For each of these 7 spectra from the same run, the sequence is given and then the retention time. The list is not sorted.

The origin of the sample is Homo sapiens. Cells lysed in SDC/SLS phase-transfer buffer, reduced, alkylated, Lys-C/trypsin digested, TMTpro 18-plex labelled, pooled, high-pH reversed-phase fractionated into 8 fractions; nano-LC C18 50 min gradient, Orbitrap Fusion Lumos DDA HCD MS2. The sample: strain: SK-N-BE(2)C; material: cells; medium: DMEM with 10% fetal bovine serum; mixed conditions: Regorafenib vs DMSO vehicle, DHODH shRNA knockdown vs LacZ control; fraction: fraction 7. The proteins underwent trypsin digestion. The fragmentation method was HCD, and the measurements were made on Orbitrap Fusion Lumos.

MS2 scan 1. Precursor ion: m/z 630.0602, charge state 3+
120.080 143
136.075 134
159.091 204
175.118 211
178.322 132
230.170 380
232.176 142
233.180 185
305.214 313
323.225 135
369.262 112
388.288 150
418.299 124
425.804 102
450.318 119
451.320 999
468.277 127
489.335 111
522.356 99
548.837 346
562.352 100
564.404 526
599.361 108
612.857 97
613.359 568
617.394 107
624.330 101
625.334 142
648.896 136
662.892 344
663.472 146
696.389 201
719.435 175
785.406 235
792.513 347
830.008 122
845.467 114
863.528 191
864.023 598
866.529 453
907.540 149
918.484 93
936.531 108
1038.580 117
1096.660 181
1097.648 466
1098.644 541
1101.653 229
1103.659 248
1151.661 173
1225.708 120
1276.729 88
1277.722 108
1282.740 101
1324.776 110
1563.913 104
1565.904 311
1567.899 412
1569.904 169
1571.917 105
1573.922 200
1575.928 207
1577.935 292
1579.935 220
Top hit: [TMTpro]-K[TMTpro]LMDEVIK[TMTpro], very high
Assignments: tag ion at 305.214 | b1²⁺ at 369.262 | b2²⁺ at 425.804 | y1 at 451.320 | b4²⁺ at 548.837 | y2 at 564.404 | b5²⁺ at 613.359 | b6²⁺ at 662.892 | y3 at 663.472 | b7²⁺ at 719.435 | y4 at 792.513 | y5 at 907.540 | y6 at 1038.580 | b4 at 1096.660 | y7 at 1151.661 | b5 at 1225.708 | b6 at 1324.776
RT (min): 50.7

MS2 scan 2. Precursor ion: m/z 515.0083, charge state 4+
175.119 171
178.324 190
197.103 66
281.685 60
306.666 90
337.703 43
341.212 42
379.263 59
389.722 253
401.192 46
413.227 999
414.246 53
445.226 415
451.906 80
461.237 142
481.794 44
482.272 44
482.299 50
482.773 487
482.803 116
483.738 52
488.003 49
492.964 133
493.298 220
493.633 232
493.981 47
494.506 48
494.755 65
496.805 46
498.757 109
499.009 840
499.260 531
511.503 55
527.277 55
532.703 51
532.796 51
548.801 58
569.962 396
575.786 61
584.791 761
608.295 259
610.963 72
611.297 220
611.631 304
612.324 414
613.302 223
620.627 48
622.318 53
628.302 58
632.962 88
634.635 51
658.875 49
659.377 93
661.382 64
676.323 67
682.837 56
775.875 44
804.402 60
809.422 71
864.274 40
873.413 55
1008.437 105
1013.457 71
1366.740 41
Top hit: [TMTpro]-TRTDSTSDGRPAWM[Oxidation]R, very high
Assignments: y1 at 175.119 | b2²⁺ at 281.685 | b4²⁺ at 389.722 | y7-CH4SO²⁺ at 413.227 | y7²⁺ at 445.226 | b10³⁺ at 461.237 | p-CH4SO⁴⁺ at 499.009 | p-CH4SO⁴⁺ isotope at 499.260 | b7²⁺ at 527.277 | b8-H2O²⁺ at 575.786 | b8²⁺ at 584.791 | y5-CH4SO at 612.324 | b9²⁺ at 613.302 | b14³⁺ at 628.302 | y5 at 676.323 | b10-NH3²⁺ at 682.837
RT (min): 29.2

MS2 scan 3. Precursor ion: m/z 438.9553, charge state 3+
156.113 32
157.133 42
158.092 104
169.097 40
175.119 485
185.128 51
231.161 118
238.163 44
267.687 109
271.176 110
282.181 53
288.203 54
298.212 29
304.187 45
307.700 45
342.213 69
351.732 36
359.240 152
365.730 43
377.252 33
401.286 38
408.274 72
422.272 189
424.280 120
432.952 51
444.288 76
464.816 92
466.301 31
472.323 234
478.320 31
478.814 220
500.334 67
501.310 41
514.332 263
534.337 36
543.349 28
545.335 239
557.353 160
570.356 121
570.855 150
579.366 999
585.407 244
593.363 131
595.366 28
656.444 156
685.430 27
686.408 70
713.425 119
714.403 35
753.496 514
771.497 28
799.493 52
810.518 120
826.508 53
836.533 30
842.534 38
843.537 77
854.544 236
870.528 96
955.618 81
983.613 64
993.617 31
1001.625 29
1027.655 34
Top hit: [TMTpro]-RTPALIALR, very high
Assignments: int(AL-CO) at 157.133 | y1-NH3 at 158.092 | int(PA) at 169.097 | y1 at 175.119 | int(AL) at 185.128 | b1²⁺ at 231.161 | y2-NH3 at 271.176 | int(PAL) at 282.181 | y2 at 288.203 | int(ALI) at 298.212 | y3-NH3 at 342.213 | y3 at 359.240 | b4²⁺ at 365.730 | y7²⁺ at 377.252 | b5²⁺ at 422.272 | p-H2O³⁺ at 432.952 | int(PALIA) at 466.301 | y4 at 472.323 | b6²⁺ at 478.814 | b7²⁺ at 514.332 | b2-NH3 at 545.335 | y5 at 585.407 | y6 at 656.444 | b4-NH3 at 713.425 | y7 at 753.496 | b5-NH3 at 826.508 | y8-H2O at 836.533 | b5 at 843.537 | y8 at 854.544 | b7 at 1027.655
RT (min): 42.0

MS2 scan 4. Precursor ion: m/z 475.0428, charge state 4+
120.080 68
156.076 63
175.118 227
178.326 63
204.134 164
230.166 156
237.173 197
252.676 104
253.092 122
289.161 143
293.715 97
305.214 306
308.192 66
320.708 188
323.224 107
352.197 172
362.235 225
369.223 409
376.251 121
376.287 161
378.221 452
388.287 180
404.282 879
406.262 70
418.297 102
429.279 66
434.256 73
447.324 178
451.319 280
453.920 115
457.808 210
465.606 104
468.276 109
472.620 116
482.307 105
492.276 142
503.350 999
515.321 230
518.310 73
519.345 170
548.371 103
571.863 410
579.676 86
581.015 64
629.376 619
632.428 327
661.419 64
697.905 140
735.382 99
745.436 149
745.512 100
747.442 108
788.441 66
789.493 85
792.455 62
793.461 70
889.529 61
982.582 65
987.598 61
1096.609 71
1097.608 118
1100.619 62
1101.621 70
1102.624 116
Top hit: [TMTpro]-VVHDLDK[TMTpro]LPPR, very high
Assignments: y1 at 175.118 | int(HD) at 253.092 | tag ion at 305.214 | b3²⁺ at 320.708 | y3-NH3 at 352.197 | y3 at 369.223 | a1 at 376.287 | b4²⁺ at 378.221 | b1 at 404.282 | y5²⁺ at 457.808 | y9³⁺ at 465.606 | b7³⁺ at 472.620 | y4 at 482.307 | b6²⁺ at 492.276 | b2 at 503.350 | y6²⁺ at 515.321 | y7²⁺ at 571.863 | y8²⁺ at 629.376 | int(LDK[TMTpro]) at 661.419 | y9²⁺ at 697.905 | y10²⁺ at 747.442
RT (min): 42.8

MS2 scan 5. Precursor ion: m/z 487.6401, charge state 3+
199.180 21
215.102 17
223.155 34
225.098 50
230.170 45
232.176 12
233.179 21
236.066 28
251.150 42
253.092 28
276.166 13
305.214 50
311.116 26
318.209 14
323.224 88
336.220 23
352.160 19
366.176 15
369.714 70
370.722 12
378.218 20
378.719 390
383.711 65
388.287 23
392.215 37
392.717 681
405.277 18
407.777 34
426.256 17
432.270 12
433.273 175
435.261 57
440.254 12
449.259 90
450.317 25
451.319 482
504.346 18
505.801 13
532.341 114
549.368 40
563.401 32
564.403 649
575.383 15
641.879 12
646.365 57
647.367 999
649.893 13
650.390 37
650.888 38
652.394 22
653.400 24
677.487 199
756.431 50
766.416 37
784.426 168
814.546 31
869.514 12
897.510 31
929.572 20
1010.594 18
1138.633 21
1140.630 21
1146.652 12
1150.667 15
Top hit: [TMTpro]-QVDHLIK[TMTpro], very high
Assignments: int(VD) at 215.102 | int(HL-CO) at 223.155 | int(DH-CO) at 225.098 | int(HL) at 251.150 | int(DH) at 253.092 | tag ion at 305.214 | int(VDH) at 352.160 | int(DHL) at 366.176 | b4-H2O²⁺ at 383.711 | b4²⁺ at 392.717 | a1 at 405.277 | y4²⁺ at 407.777 | b1 at 433.273 | b5-H2O²⁺ at 440.254 | b5²⁺ at 449.259 | y1 at 451.319 | a2 at 504.346 | b6²⁺ at 505.801 | b2 at 532.341 | y2 at 564.403 | b3 at 647.367 | y3 at 677.487 | a4 at 756.431 | b4-H2O at 766.416 | b4 at 784.426 | y4 at 814.546 | a5 at 869.514 | b5 at 897.510 | y5 at 929.572 | b6 at 1010.594
RT (min): 41.1

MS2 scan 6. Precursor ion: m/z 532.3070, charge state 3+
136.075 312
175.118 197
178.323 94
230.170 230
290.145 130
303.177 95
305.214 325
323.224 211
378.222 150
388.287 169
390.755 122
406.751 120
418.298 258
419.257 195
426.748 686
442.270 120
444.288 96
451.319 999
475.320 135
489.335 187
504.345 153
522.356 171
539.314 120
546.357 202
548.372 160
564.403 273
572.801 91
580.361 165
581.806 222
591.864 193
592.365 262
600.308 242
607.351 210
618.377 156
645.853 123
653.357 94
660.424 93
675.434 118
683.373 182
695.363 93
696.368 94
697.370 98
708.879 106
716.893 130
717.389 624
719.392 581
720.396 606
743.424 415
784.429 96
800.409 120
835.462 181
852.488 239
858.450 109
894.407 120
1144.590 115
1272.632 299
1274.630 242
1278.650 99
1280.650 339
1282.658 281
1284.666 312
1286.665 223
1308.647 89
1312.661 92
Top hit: [TMTpro]-RYLDYEK[TMTpro], high
Assignments: imm. Y at 136.075 | tag ion at 305.214 | b4²⁺ at 426.748 | y1 at 451.319 | b6²⁺ at 572.801 | y2 at 580.361 | b2-NH3 at 607.351 | y3 at 743.424 | b4-NH3 at 835.462 | b4 at 852.488 | y4 at 858.450 | b6 at 1144.590
RT (min): 41.7

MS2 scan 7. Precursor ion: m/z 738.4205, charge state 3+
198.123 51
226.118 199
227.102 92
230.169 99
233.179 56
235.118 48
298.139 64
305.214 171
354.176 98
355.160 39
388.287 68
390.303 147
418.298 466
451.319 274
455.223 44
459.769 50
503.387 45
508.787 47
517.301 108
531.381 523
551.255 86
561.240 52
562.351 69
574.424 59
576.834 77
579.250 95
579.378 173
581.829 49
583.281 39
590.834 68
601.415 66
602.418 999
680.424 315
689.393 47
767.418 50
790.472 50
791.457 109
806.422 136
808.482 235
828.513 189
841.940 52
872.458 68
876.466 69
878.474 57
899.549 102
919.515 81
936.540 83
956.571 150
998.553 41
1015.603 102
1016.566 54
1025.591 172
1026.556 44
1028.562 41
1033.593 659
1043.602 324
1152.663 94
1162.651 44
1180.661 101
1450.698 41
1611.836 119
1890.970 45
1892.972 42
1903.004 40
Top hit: [TMTpro]-LLAPEAGSHPQQTQK[TMTpro], very high
Assignments: int(PQ-CO) at 198.123 | int(PQ) at 226.118 | int(PE) at 227.102 | int(HP) at 235.118 | int(APE) at 298.139 | tag ion at 305.214 | int(PQQ) at 354.176 | int(PEAG) at 355.160 | a1 at 390.303 | b1 at 418.298 | y1 at 451.319 | int(PQQT) at 455.223 | y5-H2O²⁺ at 459.769 | a2 at 503.387 | y6-NH3²⁺ at 508.787 | y6²⁺ at 517.301 | b2 at 531.381 | y2-NH3 at 562.351 | a3 at 574.424 | int(PEAGSH) at 579.250 | y2 at 579.378 | b9-H2O²⁺ at 581.829 | int(PQQTQ) at 583.281 | b9²⁺ at 590.834 | b3 at 602.418 | y3 at 680.424 | b12²⁺ at 767.418 | y4-H2O at 790.472 | y4-NH3 at 791.457 | y12²⁺ at 806.422 | y4 at 808.482 | b5 at 828.513 | y13²⁺ at 841.940 | b6 at 899.549 | y5-NH3 at 919.515 | y5 at 936.540 | b7 at 956.571 | a8 at 1015.603 | y6-NH3 at 1016.566 | b8-H2O at 1025.591 | y6 at 1033.593 | b8 at 1043.602 | a9 at 1152.663 | b9-H2O at 1162.651 | b9 at 1180.661 | y12 at 1611.836
RT (min): 40.4